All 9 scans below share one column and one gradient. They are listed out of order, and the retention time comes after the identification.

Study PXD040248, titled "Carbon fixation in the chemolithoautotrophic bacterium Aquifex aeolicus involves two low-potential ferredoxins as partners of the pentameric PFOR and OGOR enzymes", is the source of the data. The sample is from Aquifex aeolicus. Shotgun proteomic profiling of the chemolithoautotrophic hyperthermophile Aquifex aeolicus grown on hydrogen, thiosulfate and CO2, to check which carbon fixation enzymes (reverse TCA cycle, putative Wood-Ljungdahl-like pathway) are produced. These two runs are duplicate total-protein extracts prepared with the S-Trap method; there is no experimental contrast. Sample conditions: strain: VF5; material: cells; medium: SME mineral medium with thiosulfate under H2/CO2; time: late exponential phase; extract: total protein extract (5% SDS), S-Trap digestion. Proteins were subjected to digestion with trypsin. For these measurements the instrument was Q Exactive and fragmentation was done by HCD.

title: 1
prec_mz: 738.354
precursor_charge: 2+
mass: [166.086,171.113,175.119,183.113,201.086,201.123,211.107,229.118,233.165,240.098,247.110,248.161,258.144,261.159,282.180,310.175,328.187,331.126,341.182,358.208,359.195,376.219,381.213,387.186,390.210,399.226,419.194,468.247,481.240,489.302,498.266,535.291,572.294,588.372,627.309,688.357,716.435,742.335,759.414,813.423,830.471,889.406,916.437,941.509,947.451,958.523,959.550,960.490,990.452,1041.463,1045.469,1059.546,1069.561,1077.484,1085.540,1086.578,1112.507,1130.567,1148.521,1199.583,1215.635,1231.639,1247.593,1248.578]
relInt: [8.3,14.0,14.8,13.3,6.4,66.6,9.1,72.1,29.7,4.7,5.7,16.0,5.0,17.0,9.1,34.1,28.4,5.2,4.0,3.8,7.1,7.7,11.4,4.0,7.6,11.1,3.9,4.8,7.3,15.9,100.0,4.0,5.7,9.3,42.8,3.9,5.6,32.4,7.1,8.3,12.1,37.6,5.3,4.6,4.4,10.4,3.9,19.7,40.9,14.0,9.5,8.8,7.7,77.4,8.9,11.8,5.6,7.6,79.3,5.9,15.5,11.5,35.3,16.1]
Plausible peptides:
#1 EVVASTFDEPPER (near certain, 99%)
Ion assignments: 171.113 = internal-VA, 175.119 = y(1), 201.123 = a(2), 211.107 = b(2)-H2O, 229.118 = b(2), 258.144 = internal-VAS, 310.175 = b(3)-H2O, 328.187 = b(3), 359.195 = internal-VAST, 381.213 = b(4)-H2O, 399.226 = b(4), 468.247 = b(5)-H2O, 481.240 = y(4)-NH3, 498.266 = y(4), 627.309 = y(5), 742.335 = y(6), 889.406 = y(7), 990.452 = y(8), 1077.484 = y(9), 1148.521 = y(10), 1247.593 = y(11)
Elution time: 79.7 minutes

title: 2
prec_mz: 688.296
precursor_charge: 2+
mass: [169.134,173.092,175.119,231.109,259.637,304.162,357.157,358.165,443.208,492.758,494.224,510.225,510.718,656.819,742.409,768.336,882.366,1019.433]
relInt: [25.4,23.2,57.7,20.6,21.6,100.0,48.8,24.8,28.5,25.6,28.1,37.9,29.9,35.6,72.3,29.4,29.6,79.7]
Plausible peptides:
#1 C[Carbamidomethyl]PVHNYWDER (near certain, 99%)
Ion assignments: 175.119 = y(1), 304.162 = y(2), 357.157 = b(3), 494.224 = b(4), 510.225 = y(7)^2, 768.336 = y(5), 882.366 = y(6), 1019.433 = y(7)
Elution time: 59.9 minutes

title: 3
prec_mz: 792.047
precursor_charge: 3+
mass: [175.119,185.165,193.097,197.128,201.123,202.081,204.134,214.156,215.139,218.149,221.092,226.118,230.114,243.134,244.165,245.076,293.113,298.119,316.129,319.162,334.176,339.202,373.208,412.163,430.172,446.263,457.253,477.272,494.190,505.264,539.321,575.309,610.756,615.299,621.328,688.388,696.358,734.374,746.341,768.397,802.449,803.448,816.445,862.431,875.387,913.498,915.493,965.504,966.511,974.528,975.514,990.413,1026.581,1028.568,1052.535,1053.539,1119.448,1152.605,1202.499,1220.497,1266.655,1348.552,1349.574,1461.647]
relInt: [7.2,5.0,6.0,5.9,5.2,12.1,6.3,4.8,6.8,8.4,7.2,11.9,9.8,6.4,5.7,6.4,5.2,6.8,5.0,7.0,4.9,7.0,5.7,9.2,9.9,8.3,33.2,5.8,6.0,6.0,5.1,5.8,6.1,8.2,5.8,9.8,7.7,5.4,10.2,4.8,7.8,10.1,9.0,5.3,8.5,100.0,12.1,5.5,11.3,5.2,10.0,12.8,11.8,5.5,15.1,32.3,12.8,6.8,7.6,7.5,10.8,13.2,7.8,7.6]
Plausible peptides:
#1 KDLEEMEDETQLPQLEVEAK (near certain, 99%)
Ion assignments: 201.123 = y(2)-NH3, 215.139 = internal-LE-CO, 218.149 = y(2), 226.118 = b(2)-H2O, 230.114 = internal-TQ, 243.134 = internal-LE, 245.076 = internal-ED, 339.202 = b(3)-H2O, 446.263 = y(4), 457.253 = y(8)^2, 575.309 = y(5), 610.756 = b(10)^2, 615.299 = b(5), 688.388 = y(6), 696.358 = internal-PQLEVE, 746.341 = b(6), 816.445 = y(7), 875.387 = b(7), 913.498 = y(8), 990.413 = b(8), 1026.581 = y(9), 1119.448 = b(9), 1202.499 = b(10)-H2O, 1220.497 = b(10), 1348.552 = b(11), 1461.647 = b(12)
Elution time: 123.3 minutes

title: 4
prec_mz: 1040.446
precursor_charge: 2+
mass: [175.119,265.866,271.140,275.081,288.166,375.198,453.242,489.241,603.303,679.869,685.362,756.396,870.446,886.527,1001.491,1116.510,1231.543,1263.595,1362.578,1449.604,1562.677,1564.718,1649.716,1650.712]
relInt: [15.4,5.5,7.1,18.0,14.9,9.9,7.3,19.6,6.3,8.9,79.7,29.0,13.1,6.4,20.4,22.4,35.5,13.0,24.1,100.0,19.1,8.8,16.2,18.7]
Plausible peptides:
#1 GVNC[Carbamidomethyl]SISMDDMNAPVNAER (near certain, 99%)
Ion assignments: 175.119 = y(1), 271.140 = b(3), 275.081 = internal-NC[Carbamidomethyl], 375.198 = y(3), 489.241 = y(4), 685.362 = y(6), 756.396 = y(7), 870.446 = y(8), 1001.491 = y(9), 1116.510 = y(10), 1231.543 = y(11), 1362.578 = y(12), 1449.604 = y(13), 1562.677 = y(14), 1649.716 = y(15), 1650.712 = y(15) 13C
Elution time: 101.7 minutes

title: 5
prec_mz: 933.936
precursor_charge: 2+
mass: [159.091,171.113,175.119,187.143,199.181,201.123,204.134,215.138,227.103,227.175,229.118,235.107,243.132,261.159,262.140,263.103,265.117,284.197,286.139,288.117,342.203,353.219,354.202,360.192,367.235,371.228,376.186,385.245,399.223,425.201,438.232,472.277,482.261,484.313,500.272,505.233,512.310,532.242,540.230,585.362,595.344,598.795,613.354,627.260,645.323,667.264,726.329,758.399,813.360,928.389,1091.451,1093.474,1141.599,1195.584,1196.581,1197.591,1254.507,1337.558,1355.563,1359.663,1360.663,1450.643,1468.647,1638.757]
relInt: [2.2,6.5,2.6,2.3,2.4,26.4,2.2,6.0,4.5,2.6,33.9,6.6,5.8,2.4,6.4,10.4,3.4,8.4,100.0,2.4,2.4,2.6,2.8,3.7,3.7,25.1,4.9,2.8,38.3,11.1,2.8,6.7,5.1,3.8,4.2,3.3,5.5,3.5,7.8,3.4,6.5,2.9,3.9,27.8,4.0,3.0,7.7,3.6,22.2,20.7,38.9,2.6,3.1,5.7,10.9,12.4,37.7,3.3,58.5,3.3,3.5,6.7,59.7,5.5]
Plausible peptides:
#1 DLGILTYYDSVSDYDK (near certain, 99%)
Ion assignments: 171.113 = internal-LG, 187.143 = internal-LT-CO, 199.181 = internal-IL-CO, 201.123 = a(2), 215.138 = internal-LT, 227.175 = internal-IL, 229.118 = b(2), 262.140 = y(2), 265.117 = internal-TY, 284.197 = internal-LGI, 286.139 = b(3), 371.228 = a(4), 385.245 = internal-GILT, 399.223 = b(4), 425.201 = y(3), 484.313 = a(5), 512.310 = b(5), 540.230 = y(4), 585.362 = a(6), 595.344 = b(6)-H2O, 613.354 = b(6), 627.260 = y(5), 726.329 = y(6), 758.399 = b(7)-H2O, 813.360 = y(7), 928.389 = y(8), 1091.451 = y(9), 1254.507 = y(10), 1337.558 = y(11)-H2O, 1355.563 = y(11), 1450.643 = y(12)-H2O, 1468.647 = y(12), 1638.757 = y(14)
Elution time: 138.7 minutes

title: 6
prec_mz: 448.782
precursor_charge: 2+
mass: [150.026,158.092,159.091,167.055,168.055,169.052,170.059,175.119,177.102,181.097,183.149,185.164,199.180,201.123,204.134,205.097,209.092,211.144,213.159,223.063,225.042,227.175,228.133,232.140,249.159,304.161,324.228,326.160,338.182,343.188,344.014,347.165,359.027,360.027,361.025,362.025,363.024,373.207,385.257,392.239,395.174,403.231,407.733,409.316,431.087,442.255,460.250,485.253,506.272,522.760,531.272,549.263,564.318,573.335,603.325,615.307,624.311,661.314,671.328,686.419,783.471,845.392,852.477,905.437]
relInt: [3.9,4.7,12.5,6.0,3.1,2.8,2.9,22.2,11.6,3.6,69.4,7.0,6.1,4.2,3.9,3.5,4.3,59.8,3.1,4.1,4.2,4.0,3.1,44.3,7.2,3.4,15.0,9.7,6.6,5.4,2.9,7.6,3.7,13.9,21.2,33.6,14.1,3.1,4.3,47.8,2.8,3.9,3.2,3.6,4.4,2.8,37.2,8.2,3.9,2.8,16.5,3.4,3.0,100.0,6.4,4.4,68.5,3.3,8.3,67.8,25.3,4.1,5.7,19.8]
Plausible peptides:
#1 LPIIIDGR (near certain, 99%)
Ion assignments: 158.092 = y(1)-NH3, 175.119 = y(1), 183.149 = a(2), 199.180 = internal-II-CO, 211.144 = b(2), 227.175 = internal-II, 232.140 = y(2), 324.228 = b(3), 347.165 = y(3), 392.239 = y(7)^2, 460.250 = y(4), 573.335 = y(5), 686.419 = y(6), 783.471 = y(7)
Elution time: 91.6 minutes

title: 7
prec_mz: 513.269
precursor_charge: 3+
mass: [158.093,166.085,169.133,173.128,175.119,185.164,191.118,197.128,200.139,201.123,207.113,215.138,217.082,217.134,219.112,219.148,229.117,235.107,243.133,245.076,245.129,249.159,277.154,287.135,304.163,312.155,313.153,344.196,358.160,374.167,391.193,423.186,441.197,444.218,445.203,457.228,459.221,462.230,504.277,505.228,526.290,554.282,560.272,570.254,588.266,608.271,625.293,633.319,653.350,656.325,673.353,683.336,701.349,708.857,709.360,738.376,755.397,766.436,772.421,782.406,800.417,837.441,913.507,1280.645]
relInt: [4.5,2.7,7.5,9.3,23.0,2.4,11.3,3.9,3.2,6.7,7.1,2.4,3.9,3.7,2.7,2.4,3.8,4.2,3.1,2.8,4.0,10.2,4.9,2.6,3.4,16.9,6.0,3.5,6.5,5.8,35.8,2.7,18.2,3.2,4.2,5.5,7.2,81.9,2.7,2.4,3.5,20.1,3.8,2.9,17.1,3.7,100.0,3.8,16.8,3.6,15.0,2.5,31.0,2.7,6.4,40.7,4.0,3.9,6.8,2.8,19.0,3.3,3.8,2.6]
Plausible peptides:
#1 FPVDELVLYASER (near certain, 99%)
Ion assignments: 158.093 = y(1)-NH3, 169.133 = internal-PV-CO, 175.119 = y(1), 197.128 = internal-PV, 207.113 = internal-YA-CO, 215.138 = internal-EL-CO, 217.082 = internal-SE, 217.134 = a(2), 235.107 = internal-YA, 243.133 = internal-EL, 245.076 = internal-DE, 245.129 = b(2), 249.159 = internal-LY-CO, 277.154 = internal-LY, 287.135 = y(2)-NH3, 304.163 = y(2), 312.155 = internal-PVD, 313.153 = y(5)^2, 344.196 = b(3), 358.160 = internal-DEL, 374.167 = y(3)-NH3, 391.193 = y(3), 441.197 = internal-PVDE, 444.218 = y(4)-H2O, 445.203 = y(4)-NH3, 457.228 = internal-VDEL, 459.221 = b(4), 462.230 = y(4), 554.282 = internal-PVDEL, 560.272 = a(5), 570.254 = b(5)-H2O, 588.266 = b(5), 608.271 = y(5)-NH3, 625.293 = y(5), 653.350 = internal-PVDELV, 673.353 = a(6), 683.336 = b(6)-H2O, 701.349 = b(6), 738.376 = y(6), 772.421 = a(7), 782.406 = b(7)-H2O, 800.417 = b(7), 837.441 = y(7), 913.507 = b(8)
Elution time: 134.7 minutes

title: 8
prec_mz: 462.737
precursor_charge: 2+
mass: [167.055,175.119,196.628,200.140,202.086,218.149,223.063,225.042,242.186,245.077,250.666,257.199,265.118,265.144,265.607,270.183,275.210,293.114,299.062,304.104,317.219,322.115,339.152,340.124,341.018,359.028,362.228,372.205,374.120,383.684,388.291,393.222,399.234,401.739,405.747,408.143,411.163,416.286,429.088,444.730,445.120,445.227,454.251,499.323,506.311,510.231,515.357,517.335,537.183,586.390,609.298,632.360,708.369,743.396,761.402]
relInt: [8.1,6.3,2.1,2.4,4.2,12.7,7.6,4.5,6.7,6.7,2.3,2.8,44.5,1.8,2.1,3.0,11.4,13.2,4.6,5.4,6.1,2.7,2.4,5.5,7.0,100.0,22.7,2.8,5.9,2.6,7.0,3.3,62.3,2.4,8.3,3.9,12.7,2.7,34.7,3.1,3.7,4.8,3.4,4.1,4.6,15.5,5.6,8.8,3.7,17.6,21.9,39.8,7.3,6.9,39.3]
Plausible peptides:
#1 YEDELKK (near certain, 98%)
Ion assignments: 257.199 = y(2)-H2O, 265.118 = a(2), 275.210 = y(2), 293.114 = b(2), 372.205 = y(6)-H2O^2, 374.120 = internal-EDE, 388.291 = y(3), 408.143 = b(3), 499.323 = y(4)-H2O, 517.335 = y(4), 537.183 = b(4), 632.360 = y(5), 743.396 = y(6)-H2O, 761.402 = y(6)
Elution time: 19.3 minutes

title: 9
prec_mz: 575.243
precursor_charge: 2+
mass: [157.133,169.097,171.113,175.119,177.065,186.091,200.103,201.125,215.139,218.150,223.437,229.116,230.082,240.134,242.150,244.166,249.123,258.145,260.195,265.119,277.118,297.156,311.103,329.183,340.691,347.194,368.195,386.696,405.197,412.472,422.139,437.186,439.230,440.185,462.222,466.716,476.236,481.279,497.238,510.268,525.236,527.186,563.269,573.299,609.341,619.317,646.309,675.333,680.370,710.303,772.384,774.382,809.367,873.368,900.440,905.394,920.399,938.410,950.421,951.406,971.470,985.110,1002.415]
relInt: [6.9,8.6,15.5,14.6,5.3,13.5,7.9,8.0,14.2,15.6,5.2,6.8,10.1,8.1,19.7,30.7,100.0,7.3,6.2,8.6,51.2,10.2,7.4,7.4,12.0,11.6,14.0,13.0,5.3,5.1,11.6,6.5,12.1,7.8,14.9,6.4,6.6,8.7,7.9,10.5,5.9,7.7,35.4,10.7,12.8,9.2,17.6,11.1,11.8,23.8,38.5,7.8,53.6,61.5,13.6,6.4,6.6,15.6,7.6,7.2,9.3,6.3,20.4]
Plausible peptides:
#1 FEYM[Oxidation]TDEAK (near certain, 99%)
Ion assignments: 201.125 = y(2)-NH3, 218.150 = y(2), 249.123 = a(2), 277.118 = b(2), 329.183 = y(3)-H2O, 347.194 = y(3), 437.186 = y(7)^2, 440.185 = b(3), 462.222 = y(4), 563.269 = y(5), 646.309 = y(6)-CH4SO, 710.303 = y(6), 809.367 = y(7)-CH4SO, 873.368 = y(7), 938.410 = y(8)-CH4SO, 1002.415 = y(8)
Elution time: 56.3 minutes